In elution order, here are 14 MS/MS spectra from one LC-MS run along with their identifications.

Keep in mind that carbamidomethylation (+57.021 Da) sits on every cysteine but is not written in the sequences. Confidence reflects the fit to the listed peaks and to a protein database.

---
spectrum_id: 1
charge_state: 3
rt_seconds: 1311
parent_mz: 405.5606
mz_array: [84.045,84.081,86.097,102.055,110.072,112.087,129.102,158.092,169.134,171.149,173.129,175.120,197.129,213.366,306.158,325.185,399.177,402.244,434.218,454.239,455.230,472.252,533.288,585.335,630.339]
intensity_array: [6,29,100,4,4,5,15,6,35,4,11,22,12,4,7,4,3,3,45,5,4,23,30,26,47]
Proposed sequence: KGQTGLPVQMR
Confidence: near certain, 99%
Other contenders: none
Assigned peaks:
* 84.045 = imm Q-NH3
* 84.081 = imm K-NH3
* 86.097 = imm L/I
* 112.087 = imm R-NH3
* 158.092 = y1-NH3+
* 169.134 = internal-PV-CO
* 175.120 = y1+
* 197.129 = internal-PV
* 306.158 = y2+
* 325.185 = internal-PVQ
* 434.218 = y3+
* 454.239 = b5-H2O+
* 455.230 = b5-NH3+
* 472.252 = b5+
* 533.288 = y4+
* 585.335 = b6+
* 630.339 = y5+

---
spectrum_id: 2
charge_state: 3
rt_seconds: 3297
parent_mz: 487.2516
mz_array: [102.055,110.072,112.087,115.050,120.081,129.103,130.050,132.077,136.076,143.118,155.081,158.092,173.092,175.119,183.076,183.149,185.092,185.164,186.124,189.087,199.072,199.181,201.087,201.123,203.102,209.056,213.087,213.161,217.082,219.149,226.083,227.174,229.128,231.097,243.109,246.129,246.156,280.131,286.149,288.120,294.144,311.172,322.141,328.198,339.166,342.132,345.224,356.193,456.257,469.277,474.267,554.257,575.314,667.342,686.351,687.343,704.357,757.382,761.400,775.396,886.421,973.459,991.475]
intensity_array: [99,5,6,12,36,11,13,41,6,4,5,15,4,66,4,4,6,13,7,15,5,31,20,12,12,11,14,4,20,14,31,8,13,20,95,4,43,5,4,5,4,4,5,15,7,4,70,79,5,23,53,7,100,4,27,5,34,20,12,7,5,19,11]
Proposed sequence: NQLISEAETEVAR
Confidence: near certain, 99%
Other contenders: none
Assigned peaks:
* 102.055 = imm E
* 112.087 = imm R-NH3
* 158.092 = y1-NH3+
* 173.092 = internal-EA-CO
* 175.119 = y1+
* 183.076 = internal-EA-H2O
* 189.087 = internal-SE-CO
* 199.072 = internal-SE-H2O
* 199.181 = internal-LI-CO
* 201.087 = internal-EA
* 201.123 = internal-IS
* 203.102 = internal-ET-CO
* 213.087 = internal-ET-H2O
* 217.082 = internal-SE
* 226.083 = b2-NH3+
* 227.174 = internal-LI
* 229.128 = y2-NH3+
* 231.097 = internal-ET
* 243.109 = b2+
* 246.156 = y2+
* 288.120 = internal-SEA
* 328.198 = a3+
* 339.166 = b3-NH3+
* 345.224 = y3+
* 356.193 = b3+
* 456.257 = y4-H2O+
* 469.277 = b4+
* 474.267 = y4+
* 575.314 = y5+
* 667.342 = b6-H2O+
* 686.351 = y6-H2O+
* 704.357 = y6+
* 757.382 = y7-H2O+
* 775.396 = y7+
* 886.421 = y8-H2O+
* 973.459 = y9-H2O+
* 991.475 = y9+

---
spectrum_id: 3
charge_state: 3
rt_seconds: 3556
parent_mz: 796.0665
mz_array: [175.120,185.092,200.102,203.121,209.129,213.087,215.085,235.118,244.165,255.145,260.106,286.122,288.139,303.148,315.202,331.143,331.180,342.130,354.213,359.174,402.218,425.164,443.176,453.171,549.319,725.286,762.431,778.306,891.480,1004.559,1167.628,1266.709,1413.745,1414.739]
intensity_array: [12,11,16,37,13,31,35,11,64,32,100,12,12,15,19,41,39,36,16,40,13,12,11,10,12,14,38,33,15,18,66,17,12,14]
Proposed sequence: AGMVAPDETTFVYLEGRPHAPK
Confidence: near certain, 99%
Other contenders: none
Assigned peaks:
* 185.092 = internal-PD-CO
* 213.087 = internal-PD
* 235.118 = internal-PH
* 244.165 = y2+
* 260.106 = b3+
* 288.139 = internal-GMV
* 315.202 = y3+
* 331.180 = a4+
* 342.130 = internal-PDE
* 359.174 = b4+
* 443.176 = internal-PDET
* 549.319 = y5+
* 762.431 = y7+
* 891.480 = y8+
* 1004.559 = y9+
* 1167.628 = y10+
* 1266.709 = y11+
* 1413.745 = y12+
* 1414.739 = y12+ iso1

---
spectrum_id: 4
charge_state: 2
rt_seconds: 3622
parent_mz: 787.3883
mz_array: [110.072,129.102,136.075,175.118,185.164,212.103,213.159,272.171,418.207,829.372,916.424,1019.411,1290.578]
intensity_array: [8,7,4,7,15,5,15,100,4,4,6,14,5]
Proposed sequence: LVAPGGYSPVDMDPR
Confidence: very likely, 90%
Other contenders: none
Assigned peaks:
* 136.075 = imm Y
* 175.118 = y1+
* 185.164 = a2+
* 212.103 = internal-PGG
* 213.159 = b2+
* 272.171 = y2+
* 916.424 = y8+
* 1290.578 = y12+

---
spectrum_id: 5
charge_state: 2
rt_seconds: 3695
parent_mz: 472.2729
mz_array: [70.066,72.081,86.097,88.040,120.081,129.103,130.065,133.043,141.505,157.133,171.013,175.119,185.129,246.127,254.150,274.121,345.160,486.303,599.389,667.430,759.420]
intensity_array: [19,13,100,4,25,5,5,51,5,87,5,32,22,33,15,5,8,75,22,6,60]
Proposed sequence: ALCLPTLR
Confidence: near certain, 99%
Other contenders: none
Assigned peaks:
* 70.066 = imm P
* 86.097 = imm L/I
* 133.043 = imm C(cam)
* 157.133 = a2+
* 175.119 = y1+
* 185.129 = b2+
* 246.127 = internal-LC-CO
* 274.121 = internal-LC
* 345.160 = b3+
* 486.303 = y4+
* 599.389 = y5+
* 759.420 = y6+

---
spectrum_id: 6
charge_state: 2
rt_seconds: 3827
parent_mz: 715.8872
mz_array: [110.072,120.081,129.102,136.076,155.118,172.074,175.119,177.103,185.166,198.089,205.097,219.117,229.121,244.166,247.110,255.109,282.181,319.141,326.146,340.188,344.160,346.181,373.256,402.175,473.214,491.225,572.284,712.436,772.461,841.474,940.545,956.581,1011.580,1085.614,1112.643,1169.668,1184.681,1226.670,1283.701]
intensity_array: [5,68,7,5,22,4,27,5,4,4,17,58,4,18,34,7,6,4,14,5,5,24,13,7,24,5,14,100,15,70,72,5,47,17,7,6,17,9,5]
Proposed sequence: FGGGTAVEPLEVVR
Confidence: near certain, 99%
Other contenders: none
Assigned peaks:
* 120.081 = imm F
* 175.119 = y1+
* 177.103 = a2+
* 205.097 = b2+
* 319.141 = b4+
* 340.188 = internal-EPL
* 373.256 = y3+
* 402.175 = b5-H2O+
* 473.214 = b6-H2O+
* 491.225 = b6+
* 572.284 = b7-H2O+
* 712.436 = y6+
* 841.474 = y7+
* 940.545 = y8+
* 1011.580 = y9+
* 1112.643 = y10+
* 1226.670 = y12+
* 1283.701 = y13+

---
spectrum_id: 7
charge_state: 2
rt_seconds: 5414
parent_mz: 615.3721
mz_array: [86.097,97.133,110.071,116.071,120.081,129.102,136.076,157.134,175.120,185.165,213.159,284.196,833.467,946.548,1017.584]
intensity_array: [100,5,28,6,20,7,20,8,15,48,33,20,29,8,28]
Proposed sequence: VIAINLNAVFR
Confidence: very likely, 90%
Other contenders: none
Assigned peaks:
* 86.097 = imm L/I
* 120.081 = imm F
* 175.120 = y1+
* 185.165 = a2+
* 213.159 = b2+
* 284.196 = b3+
* 833.467 = y7+
* 946.548 = y8+
* 1017.584 = y9+

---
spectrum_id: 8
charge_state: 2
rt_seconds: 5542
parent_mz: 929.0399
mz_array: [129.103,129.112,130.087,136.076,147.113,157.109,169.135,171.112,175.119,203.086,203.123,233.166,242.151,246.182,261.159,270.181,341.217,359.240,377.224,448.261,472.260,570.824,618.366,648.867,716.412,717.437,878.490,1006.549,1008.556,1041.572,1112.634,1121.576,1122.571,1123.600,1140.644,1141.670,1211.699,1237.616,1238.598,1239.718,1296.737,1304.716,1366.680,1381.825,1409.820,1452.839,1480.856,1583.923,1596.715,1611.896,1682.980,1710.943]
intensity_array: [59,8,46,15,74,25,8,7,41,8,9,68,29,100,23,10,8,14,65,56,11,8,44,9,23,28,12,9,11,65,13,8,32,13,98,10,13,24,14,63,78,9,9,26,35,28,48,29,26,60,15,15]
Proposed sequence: RPISVYPDLVVGLAMVK
Confidence: near certain, 99%
Other contenders: none
Assigned peaks:
* 129.103 = y1-H2O+
* 129.112 = a1+
* 130.087 = y1-NH3+
* 136.076 = imm Y
* 147.113 = y1+
* 171.112 = internal-GL
* 203.086 = internal-AM
* 242.151 = internal-GLA
* 246.182 = y2+
* 270.181 = internal-VGL
* 341.217 = internal-VGLA
* 377.224 = y3+
* 448.261 = y4+
* 570.824 = b10++
* 618.366 = y6+
* 648.867 = b12++
* 716.412 = b6+
* 717.437 = y7+
* 1041.572 = b9+
* 1140.644 = b10+
* 1141.670 = y11+
* 1239.718 = b11+
* 1296.737 = b12+
* 1304.716 = y12+
* 1381.825 = a13+
* 1409.820 = b13+
* 1480.856 = b14+
* 1611.896 = b15+
* 1682.980 = y16-H2O+
* 1710.943 = b16+

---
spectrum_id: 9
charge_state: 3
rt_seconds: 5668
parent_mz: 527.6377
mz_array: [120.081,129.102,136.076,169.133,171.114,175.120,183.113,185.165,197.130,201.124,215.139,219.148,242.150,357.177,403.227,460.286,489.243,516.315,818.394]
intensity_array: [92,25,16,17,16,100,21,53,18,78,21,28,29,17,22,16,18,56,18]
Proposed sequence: LQVPVLITDLDQAR
Confidence: very likely, 90%
Other contenders: none
Assigned peaks:
* 175.120 = y1+
* 242.150 = b2+
* 357.177 = internal-LDQ
* 489.243 = y4+
* 818.394 = y7+

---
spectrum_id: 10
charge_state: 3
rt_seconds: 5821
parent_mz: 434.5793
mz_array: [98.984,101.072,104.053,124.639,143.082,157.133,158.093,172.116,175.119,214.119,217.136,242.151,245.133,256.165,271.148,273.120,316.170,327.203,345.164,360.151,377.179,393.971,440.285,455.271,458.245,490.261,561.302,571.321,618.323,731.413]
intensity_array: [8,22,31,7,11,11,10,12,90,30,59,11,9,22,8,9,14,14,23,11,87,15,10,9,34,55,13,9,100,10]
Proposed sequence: MIAAALLGALSDR
Confidence: near certain, 99%
Other contenders: none
Assigned peaks:
* 104.053 = imm M
* 143.082 = internal-AA
* 158.093 = y1-NH3+
* 175.119 = y1+
* 214.119 = internal-AAA
* 217.136 = a2+
* 242.151 = internal-LGA
* 245.133 = b2+
* 256.165 = internal-IAA
* 273.120 = y2-NH3+
* 316.170 = b3+
* 327.203 = internal-IAAA
* 360.151 = y3-NH3+
* 377.179 = y3+
* 458.245 = b5+
* 490.261 = y4+
* 561.302 = y5+
* 618.323 = y6+
* 731.413 = y7+

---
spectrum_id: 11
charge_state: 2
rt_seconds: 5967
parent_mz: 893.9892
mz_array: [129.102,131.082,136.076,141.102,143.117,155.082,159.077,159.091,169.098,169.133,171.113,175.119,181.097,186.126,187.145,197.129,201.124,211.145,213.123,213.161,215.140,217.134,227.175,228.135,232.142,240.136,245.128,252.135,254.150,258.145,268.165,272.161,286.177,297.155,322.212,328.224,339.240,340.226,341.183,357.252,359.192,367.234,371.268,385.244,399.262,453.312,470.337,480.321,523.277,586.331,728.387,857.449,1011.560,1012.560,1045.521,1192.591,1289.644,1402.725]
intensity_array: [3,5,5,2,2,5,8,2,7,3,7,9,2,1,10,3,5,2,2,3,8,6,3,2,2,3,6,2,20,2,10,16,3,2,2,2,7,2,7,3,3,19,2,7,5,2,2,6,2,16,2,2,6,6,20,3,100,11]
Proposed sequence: VATILPFPGYGGPGWVR
Confidence: near certain, 99%
Other contenders: none
Assigned peaks:
* 136.076 = imm Y
* 143.117 = a2+
* 155.082 = internal-PG
* 159.091 = imm W
* 171.113 = b2+
* 175.119 = y1+
* 187.145 = internal-TI-CO
* 197.129 = internal-TI-H2O
* 211.145 = internal-LP
* 215.140 = internal-TI
* 217.134 = internal-PF-CO
* 227.175 = internal-IL
* 245.128 = internal-PF
* 254.150 = b3-H2O+
* 268.165 = internal-ATI-H2O
* 272.161 = b3+
* 286.177 = internal-ATI
* 328.224 = internal-TIL
* 357.252 = a4+
* 367.234 = b4-H2O+
* 385.244 = b4+
* 399.262 = internal-ATIL
* 480.321 = b5-H2O+
* 728.387 = y7+
* 1045.521 = y10+
* 1192.591 = y11+
* 1289.644 = y12+
* 1402.725 = y13+

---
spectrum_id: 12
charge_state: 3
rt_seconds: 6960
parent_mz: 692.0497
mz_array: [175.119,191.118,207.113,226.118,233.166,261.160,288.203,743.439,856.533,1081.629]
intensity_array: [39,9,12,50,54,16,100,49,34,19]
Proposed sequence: LFFAETIGNPQINILDIR
Confidence: very likely, 90%
Other contenders: none
Assigned peaks:
* 175.119 = y1+
* 226.118 = internal-PQ
* 233.166 = a2+
* 261.160 = b2+
* 288.203 = y2+
* 743.439 = y6+
* 856.533 = y7+
* 1081.629 = y9+

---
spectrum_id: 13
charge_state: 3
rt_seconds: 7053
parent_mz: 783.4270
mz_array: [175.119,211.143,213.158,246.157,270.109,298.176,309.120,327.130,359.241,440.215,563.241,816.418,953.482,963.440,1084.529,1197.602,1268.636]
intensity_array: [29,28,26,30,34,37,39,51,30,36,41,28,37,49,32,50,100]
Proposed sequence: EGTGLVISPLIALMHDQVDALR
Confidence: very likely, 90%
Other contenders: none
Assigned peaks:
* 175.119 = y1+
* 211.143 = internal-PL
* 213.158 = internal-LV
* 270.109 = b3-H2O+
* 298.176 = internal-ISP
* 327.130 = b4-H2O+
* 359.241 = y3+
* 440.215 = b5-H2O+
* 816.418 = y7+
* 953.482 = y8+
* 1084.529 = y9+
* 1197.602 = y10+
* 1268.636 = y11+

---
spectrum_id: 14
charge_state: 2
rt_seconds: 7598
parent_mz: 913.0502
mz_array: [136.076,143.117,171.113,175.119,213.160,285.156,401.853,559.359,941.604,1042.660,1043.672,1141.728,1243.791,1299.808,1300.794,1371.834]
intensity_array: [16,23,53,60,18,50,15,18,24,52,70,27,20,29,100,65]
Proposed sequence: AVVGQAGTVTGLLVSLLAR
Confidence: very likely, 90%
Other contenders: none
Assigned peaks:
* 143.117 = a2+
* 171.113 = b2+
* 175.119 = y1+
* 213.160 = internal-LV
* 285.156 = internal-VGQ
* 559.359 = y5+
* 941.604 = y9+
* 1042.660 = y10+
* 1141.728 = y11+
* 1299.808 = y13+

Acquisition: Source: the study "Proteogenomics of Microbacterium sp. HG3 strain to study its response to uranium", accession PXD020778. Source species: Microbacterium sp. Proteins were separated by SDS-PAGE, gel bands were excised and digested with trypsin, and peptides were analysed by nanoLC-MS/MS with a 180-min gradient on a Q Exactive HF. Sample conditions: strain: HG3. Enzymatic digestion was performed using trypsin. Acquisition was done on Q Exactive HF.